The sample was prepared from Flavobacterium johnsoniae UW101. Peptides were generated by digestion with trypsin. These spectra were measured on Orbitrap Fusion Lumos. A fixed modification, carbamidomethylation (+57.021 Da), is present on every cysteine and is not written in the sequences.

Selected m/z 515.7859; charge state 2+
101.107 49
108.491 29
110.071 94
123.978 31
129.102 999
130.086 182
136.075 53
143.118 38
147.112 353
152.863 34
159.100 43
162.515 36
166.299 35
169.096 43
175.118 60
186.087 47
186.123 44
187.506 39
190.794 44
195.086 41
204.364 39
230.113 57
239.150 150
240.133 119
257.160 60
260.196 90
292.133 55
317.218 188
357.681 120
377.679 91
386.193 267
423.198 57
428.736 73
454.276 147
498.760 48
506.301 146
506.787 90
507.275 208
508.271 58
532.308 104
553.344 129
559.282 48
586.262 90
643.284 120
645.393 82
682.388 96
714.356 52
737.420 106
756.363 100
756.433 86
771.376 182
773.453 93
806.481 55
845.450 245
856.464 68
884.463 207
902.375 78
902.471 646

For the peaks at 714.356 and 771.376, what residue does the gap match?
The residue mass of glycine (G) is 57.021, which matches the gap of 57.020.

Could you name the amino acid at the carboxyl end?
K, lysine.

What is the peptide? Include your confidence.
KGYEVHGIK, probability 0.99

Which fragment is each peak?
147.112 [y1+], 260.196 [y2+], 317.218 [y3+], 454.276 [y4+], 553.344 [y5+], 682.388 [y6+], 845.450 [y7+], 902.471 [y8+], 186.123 [b2+], 714.356 [b6+], 357.681 [b6++], 771.376 [b7+], 386.193 [b7++], 884.463 [b8+], 129.102 [y1-H2O+], 130.086 [y1-NH3+], 169.096 [b2-NH3+], 559.282 [b5-H2O+], 377.679 [b7-NH3++], 101.107 [a1+], 856.464 [a8+], 507.275 [precursor-NH3++], 195.086 [HG internal], 423.198 [EVHG internal], 110.071 [immonium H], 136.075 [immonium Y]